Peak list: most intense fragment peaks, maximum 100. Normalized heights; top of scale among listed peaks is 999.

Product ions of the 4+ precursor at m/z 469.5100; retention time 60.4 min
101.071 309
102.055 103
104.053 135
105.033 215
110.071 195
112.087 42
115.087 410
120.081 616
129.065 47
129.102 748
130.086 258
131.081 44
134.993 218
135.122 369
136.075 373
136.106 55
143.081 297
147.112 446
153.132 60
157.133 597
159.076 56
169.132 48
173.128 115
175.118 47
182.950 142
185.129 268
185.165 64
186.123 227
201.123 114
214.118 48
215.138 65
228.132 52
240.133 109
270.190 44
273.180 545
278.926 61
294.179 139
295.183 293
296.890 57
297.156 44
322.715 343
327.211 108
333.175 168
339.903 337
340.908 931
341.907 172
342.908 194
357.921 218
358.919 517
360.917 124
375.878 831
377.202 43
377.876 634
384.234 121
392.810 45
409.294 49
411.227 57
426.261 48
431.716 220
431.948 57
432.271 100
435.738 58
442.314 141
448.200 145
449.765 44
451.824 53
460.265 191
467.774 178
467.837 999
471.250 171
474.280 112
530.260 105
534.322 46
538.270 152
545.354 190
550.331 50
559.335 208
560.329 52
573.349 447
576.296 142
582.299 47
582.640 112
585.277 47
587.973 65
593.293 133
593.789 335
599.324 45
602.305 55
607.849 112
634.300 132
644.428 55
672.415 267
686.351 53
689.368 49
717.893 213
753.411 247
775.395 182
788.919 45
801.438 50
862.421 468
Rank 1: IGRFVVQNVSAQKDGEK (probable)
PTMs: none
Chemical formula: C81H135N25O26
Monoisotopic mass: 1874.0010 Da
Mass error: +5.3 ppm
Backbone bonds with an ion: 12 of 16
Neutral mass: 1874.011 Da
Residues whose order the peaks leave open: G2-R3, N8-V9, A11-Q12, G15-E16
Identified fragments: y1 at 147.112; y3 at 333.175; y4 at 448.200; y5 at 576.296; y7 at 775.395; y8 at 862.421; y8++ at 431.716; y10++ at 538.270; y11++ at 602.305; y16+++ at 587.973; b3 at 327.211; b4 at 474.280; b5 at 573.349; b6 at 672.415; y1-H2O at 129.102; y1-NH3 at 130.086; y6-H2O at 686.351; y11-H2O++ at 593.293; y11-NH3++ at 593.789; a5 at 545.354; internal GRFV at 460.265; imm Q at 101.071; imm E at 102.055; imm R-NH3 at 112.087; imm F at 120.081

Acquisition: The sample originates from Homo sapiens. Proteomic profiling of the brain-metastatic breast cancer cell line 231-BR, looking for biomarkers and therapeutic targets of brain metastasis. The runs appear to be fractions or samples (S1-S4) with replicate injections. The protease here was trypsin. Fragmentation was carried out by HCD.